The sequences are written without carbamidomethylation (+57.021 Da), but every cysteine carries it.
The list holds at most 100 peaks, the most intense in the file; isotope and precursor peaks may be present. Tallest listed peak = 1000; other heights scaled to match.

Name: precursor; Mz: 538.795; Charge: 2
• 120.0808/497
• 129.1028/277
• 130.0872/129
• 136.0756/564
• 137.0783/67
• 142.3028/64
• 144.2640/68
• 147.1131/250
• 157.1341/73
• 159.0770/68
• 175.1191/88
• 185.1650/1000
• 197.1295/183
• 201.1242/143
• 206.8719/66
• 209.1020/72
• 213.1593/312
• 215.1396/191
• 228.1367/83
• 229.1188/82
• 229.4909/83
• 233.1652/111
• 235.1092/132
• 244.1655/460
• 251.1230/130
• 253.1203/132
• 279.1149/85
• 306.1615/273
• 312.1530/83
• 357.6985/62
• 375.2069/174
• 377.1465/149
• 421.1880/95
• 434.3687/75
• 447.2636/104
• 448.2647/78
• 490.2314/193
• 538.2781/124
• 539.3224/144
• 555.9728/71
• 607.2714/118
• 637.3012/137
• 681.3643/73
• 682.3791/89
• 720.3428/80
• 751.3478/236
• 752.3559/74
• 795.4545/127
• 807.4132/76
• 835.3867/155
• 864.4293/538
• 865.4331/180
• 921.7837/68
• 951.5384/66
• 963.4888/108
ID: LVINFDMPK (prob. 0.99)
PTMs: none; Chemical formula: C50H81N11O13S; Share of listed intensity explained: 51%; Cleavages seen: 8 of 8
Annotated peaks: immonium F 120.0808, y1-H2O 129.1028, y1-NH3 130.0872, y1 147.1131, a2 185.1650, b2 213.1593, y2 244.1655, y3 375.2069, int. NFD 377.1465, y4 490.2314, y5 637.3012, y6 751.3478, y6 M+1 752.3559, y7 864.4293, y7 M+1 865.4331, y8 963.4888

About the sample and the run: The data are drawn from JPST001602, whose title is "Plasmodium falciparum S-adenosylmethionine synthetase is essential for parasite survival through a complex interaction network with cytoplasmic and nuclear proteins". Experimental condition: organism: Plasmodium falciparum; strain: NF54; extract: streptavidin pull-down of biotinylated proteins; method: nanoLC-MS/MS Orbitrap Exploris 480 DDA positive mode. Proteins were digested with trypsin. Note that fragmentation was by HCD.